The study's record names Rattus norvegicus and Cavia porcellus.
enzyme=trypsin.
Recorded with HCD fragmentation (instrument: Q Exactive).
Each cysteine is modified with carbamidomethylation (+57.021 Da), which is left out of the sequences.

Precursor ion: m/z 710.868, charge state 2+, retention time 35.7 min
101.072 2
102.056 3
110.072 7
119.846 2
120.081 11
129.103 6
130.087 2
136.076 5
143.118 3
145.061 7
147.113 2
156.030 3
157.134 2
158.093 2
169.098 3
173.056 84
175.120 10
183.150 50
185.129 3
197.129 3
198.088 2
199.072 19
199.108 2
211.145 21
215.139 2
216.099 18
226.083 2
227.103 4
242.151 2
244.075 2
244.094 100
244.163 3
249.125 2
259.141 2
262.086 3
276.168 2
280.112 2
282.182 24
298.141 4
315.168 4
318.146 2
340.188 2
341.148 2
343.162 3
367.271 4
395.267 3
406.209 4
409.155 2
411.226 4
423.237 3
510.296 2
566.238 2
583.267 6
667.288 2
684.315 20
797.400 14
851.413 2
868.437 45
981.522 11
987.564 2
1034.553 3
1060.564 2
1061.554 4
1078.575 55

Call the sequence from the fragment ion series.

Given a precursor m/z of 710.868 and a charge of 2+, the neutral mass equals 1419.721 Da.

y series, reading in from the C-terminus, initial value water plus a proton (19.018):
y1 175.120: +156.102 = R
y2 276.168: +101.048 = T
y3 423.237: +147.069 = F
y4 583.267: +160.030 = C(+57.02)
y5 684.315: +101.048 = T
y6 797.400: +113.085 = L/I
y7 868.437: +71.037 = A
y8 981.522: +113.085 = L/I
y9 1078.575: +97.053 = P
End of the y ladder to MH+: 342.15 = a gap, left open

The b series goes from the N-terminus, and its starting value is a proton (1.007):
b2 173.056: +172.049 = possibly D + G
b3 244.094: +71.038 = A
b4 343.162: +99.068 = V

Reading, N- to C-terminus: [gap 172.049]AVPLALTCFTR (unresolved stretches are given as masses). L stands for leucine or isoleucine, which have the same mass.

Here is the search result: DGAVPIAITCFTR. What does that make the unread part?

DG accounts for the 172.049 gap (calc. 172.048).
Calculated mass 1419.718 Da; observed 1419.721 Da.

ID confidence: confident, 99%
Annotated peaks: [(120.081, "imm(F)"), (145.061, "a2"), (157.134, "int. IA-CO"), (158.093, "y1-NH3"), (173.056, "b2"), (175.120, "y1"), (183.150, "int. PI-CO"), (185.129, "int. IA"), (197.129, "int. VP"), (211.145, "int. PI"), (215.139, "int. IT"), (216.099, "a3"), (226.083, "b3-H2O"), (244.075, "int. TC-H2O"), (244.094, "b3"), (249.125, "int. FT"), (259.141, "y2-NH3"), (262.086, "int. TC"), (276.168, "y2"), (282.182, "int. PIA"), (315.168, "a4"), (343.162, "b4"), (395.267, "int. PIAI"), (406.209, "y3-NH3"), (409.155, "int. TCF"), (423.237, "y3"), (566.238, "y4-NH3"), (583.267, "y4"), (667.288, "y5-NH3"), (684.315, "y5"), (797.400, "y6"), (851.413, "y7-NH3"), (868.437, "y7"), (981.522, "y8"), (1060.564, "y9-H2O"), (1061.554, "y9-NH3"), (1078.575, "y9")]